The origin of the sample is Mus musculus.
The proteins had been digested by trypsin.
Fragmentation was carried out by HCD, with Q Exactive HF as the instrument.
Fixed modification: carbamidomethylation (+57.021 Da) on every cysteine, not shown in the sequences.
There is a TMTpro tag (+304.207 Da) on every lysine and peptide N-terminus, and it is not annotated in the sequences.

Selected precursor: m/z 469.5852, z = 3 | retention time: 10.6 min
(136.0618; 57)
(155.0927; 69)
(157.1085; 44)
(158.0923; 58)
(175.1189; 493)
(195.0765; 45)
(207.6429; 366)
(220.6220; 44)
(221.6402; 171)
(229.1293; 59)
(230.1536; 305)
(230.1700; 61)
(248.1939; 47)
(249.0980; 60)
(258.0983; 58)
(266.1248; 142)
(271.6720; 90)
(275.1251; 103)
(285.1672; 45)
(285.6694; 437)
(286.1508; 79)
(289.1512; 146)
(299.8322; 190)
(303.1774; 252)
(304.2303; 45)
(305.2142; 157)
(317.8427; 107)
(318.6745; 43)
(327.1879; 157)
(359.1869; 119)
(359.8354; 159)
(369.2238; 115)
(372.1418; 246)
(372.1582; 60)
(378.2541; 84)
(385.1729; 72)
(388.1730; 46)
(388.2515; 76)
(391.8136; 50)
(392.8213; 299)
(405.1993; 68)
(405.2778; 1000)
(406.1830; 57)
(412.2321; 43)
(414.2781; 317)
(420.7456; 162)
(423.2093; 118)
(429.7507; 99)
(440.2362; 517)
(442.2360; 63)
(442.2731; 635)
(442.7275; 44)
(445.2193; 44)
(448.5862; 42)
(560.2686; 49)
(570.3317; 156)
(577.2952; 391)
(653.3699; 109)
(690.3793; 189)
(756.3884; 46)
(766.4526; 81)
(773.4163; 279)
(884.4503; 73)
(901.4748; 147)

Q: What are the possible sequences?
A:
1. HQM[+15.9949]IHHQR: 99%

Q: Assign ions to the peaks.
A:
* 175.1189 = y1
* 303.1774 = y2
* 440.2362 = y3
* 220.6220 = y3^2
* 577.2952 = y4
* 289.1512 = y4^2
* 690.3793 = y5
* 442.2731 = b1
* 221.6402 = b1^2
* 570.3317 = b2
* 285.6694 = b2^2
* 359.1869 = b3^2
* 157.1085 = y1-H2O
* 158.0923 = y1-NH3
* 285.1672 = y2-H2O
* 286.1508 = y2-NH3
* 423.2093 = y3-NH3
* 560.2686 = y4-NH3
* 773.4163 = y6-CH4SO
* 901.4748 = y7-CH4SO
* 653.3699 = b3-CH4SO
* 766.4526 = b4-CH4SO
* 414.2781 = a1
* 266.1248 = int HQ
* 275.1251 = int HH
* 305.2142 = whole tag

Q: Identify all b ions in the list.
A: b1, b2 and b3.

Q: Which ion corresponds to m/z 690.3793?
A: You are looking at y5 at m/z 690.3793, which corresponds to the last 5 residues (IHHQR), charge 1+.

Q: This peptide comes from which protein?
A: YLP motif-containing protein 1 (Ylpm1, Q9R0I7), residues 126 to 133.